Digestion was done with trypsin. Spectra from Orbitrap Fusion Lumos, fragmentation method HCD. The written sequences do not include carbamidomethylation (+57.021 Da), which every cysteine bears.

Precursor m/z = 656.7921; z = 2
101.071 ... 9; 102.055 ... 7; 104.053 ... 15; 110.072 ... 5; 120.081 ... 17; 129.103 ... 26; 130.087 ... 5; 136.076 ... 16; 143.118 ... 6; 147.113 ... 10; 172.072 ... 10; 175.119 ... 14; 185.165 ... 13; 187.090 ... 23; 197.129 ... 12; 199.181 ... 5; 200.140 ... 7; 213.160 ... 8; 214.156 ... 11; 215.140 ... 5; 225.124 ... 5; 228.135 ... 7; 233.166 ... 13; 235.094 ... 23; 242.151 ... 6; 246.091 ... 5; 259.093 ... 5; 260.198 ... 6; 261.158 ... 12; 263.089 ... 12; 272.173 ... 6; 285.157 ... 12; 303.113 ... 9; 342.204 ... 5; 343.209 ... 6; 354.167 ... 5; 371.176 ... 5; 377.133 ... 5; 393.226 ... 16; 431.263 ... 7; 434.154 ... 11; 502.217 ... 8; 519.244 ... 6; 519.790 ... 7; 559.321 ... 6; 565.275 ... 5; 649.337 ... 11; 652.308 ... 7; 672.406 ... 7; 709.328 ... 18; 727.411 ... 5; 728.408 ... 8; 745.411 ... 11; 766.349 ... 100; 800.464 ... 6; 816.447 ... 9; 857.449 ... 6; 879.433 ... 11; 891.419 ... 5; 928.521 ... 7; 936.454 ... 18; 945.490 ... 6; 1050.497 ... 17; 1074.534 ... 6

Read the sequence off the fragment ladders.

Charge 2+ and m/z 656.7921 put the neutral mass of the precursor at 1311.570 Da.

y ladder, read from the C-terminal end, beginning with water plus a proton (19.018):
y1 175.119: +156.101 = R
y3 393.226: +218.107 = a gap, perhaps A + F
y5 565.275: +172.049 = a gap, perhaps D + G
y6 652.308: +87.033 = S
y7 709.328: +57.020 = G
y8 766.349: +57.021 = G
y9 879.433: +113.084 = L/I
y10 936.454: +57.021 = G
y11 1050.497: +114.043 = N
Delta (MH+ - last y): 262.08 = a gap, perhaps D + F, or D + M(+15.99), or M + M

b series, read from the N-terminus, beginning at a proton (1.007):
b2 263.089: +262.082 = a gap, perhaps D + F, or D + M(+15.99), or M + M
b3 377.133: +114.044 = N
b4 434.154: +57.021 = G

These singly charged ions give only part of the sequence: [262.082 Da]NGLGGS[172.049 Da][218.107 Da]R. Leu and Ile weigh the same, so both are written L.

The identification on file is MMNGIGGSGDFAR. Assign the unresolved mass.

MM accounts for the 262.082 gap (calc. 262.081).
GD accounts for the 172.049 gap (calc. 172.048).
FA accounts for the 218.107 gap (calc. 218.106).
Calculated mass 1311.570 Da; observed 1311.570 Da.

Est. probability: 99%
Annotation:
imm. M 104.053
imm. F 120.081
internal NG 172.072
y1+ 175.119
internal GIG 228.135
a2+ 235.094
internal MN 246.091
b2+ 263.089
internal NGI 285.157
internal MNG 303.113
b3+ 377.133
y3+ 393.226
b4+ 434.154
y5+ 565.275
y6+ 652.308
y7+ 709.328
y8+ 766.349
y9+ 879.433
y10+ 936.454
y11+ 1050.497